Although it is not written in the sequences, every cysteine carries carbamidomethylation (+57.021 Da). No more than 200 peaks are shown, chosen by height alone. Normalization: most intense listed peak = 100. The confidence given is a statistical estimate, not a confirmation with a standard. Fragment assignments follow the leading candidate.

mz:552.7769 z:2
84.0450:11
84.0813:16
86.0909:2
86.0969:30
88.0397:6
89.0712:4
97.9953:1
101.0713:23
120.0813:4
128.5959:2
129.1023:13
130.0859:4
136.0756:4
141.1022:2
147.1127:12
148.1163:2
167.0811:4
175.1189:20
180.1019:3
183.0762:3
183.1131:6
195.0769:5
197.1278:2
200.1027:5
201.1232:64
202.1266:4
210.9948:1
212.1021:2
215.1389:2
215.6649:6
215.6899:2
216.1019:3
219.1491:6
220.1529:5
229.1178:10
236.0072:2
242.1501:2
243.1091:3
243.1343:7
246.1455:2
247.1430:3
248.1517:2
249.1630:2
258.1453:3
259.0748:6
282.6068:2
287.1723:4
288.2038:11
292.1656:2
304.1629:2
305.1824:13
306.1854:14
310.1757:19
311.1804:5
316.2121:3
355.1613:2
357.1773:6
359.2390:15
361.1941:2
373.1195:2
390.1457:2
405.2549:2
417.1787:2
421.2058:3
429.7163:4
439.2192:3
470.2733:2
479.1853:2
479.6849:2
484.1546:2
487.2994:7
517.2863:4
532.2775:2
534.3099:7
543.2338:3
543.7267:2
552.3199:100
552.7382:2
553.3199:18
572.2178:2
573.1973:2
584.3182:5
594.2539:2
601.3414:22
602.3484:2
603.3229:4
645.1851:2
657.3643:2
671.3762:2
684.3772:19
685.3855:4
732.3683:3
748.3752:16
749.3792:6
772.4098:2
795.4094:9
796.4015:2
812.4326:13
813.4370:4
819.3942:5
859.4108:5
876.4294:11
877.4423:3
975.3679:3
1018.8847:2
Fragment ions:
- 175.12: y_1 +R
- 288.20: y_2 +L
- 359.24: y_3 +A
- 487.30: y_4 +Q
- 601.34: y_5 +N
- 748.38: y_6 +M(ox)
- 876.43: y_7 +Q
- 229.12: b_2 +DL
- 357.18: b_3 +Q
- 470.27: y_4-17
- 584.32: y_5-17
- 684.38: y_6-64
- 812.43: y_7-64
- 859.41: y_7-17
- 88.04: a_1
- 201.12: a_2
- 390.15: int(QM(ox)N)
- 84.05: imm(Q-17)
- 86.10: imm(L/I)
- 101.07: imm(Q)
- 202.13: a_2 M+1
- 602.35: y_5 M+1
- 685.39: y_6-64 M+1
- 749.38: y_6 M+1
- 813.44: y_7-64 M+1
Match: DLQM(ox)NQALR
Probability: 0.99
Next best: none
Modified residues: oxidation on M4
Calculated mass: 1103.5393 Da
Backbone bonds with an ion: 7 of 8
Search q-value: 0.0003
Taxon: Homo sapiens
Order not fixed by the main ion series: D1-L2

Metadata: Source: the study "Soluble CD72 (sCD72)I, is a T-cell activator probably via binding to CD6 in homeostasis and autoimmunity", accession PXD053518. The sample originates from Homo sapiens. Activated CD4+ T cells incubated with V5-tagged sCD72, BS3 cross-linked, lysed, anti-V5 magnetic bead immunoprecipitation, peptide elution, SDS-PAGE silver stain, in-gel trypsin digestion, LC-MS/MS on Q Exactive, Proteome Discoverer. Experimental condition: material: activated CD4+ T cells; clinical group: healthy; extract: anti-V5 immunoprecipitation, in-gel tryptic digest. The protein sample was treated with trypsin for digestion. Note that the data were acquired on Q Exactive HF with HCD fragmentation.